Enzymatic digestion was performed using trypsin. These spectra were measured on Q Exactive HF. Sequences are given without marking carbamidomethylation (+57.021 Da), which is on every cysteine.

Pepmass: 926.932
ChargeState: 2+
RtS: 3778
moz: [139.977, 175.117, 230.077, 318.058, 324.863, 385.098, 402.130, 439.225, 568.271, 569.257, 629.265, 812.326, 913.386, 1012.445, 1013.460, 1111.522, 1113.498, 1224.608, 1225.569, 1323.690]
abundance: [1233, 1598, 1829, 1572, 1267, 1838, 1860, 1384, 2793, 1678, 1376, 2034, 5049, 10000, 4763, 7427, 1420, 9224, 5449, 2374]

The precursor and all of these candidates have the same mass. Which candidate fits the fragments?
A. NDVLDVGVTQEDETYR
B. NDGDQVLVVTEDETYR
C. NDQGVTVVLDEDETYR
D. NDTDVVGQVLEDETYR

(B)

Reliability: 0.99
Peak annotations:
m/z 175.117: y1
m/z 230.077: b2
m/z 385.098: b4-NH3
m/z 402.130: b4
m/z 439.225: y3
m/z 568.271: y4
m/z 629.265: b6
m/z 913.386: y7
m/z 1012.445: y8
m/z 1111.522: y9
m/z 1224.608: y10
m/z 1323.690: y11